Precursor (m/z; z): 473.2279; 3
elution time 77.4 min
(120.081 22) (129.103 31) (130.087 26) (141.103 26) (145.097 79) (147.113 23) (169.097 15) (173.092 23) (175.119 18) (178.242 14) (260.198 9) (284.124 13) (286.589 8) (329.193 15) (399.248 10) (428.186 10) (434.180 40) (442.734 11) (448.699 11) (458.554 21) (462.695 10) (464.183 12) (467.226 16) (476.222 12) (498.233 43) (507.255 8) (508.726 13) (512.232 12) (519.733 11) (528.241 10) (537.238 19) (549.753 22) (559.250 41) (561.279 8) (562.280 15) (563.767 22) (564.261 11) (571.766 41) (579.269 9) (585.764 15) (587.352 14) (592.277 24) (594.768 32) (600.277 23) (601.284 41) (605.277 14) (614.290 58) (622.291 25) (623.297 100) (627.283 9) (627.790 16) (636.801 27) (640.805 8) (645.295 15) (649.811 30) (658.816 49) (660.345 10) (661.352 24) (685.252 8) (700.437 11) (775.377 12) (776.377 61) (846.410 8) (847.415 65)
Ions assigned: no assignments
Peptide call: unassigned
Measured neutral mass: 1416.662 Da

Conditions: Biological source: Moorella thermoacetica ATCC 39073. Conditions of this sample: strain: ATCC 39073. The digesting enzyme was trypsin. Fragmentation: HCD; instrument: Orbitrap Fusion Lumos.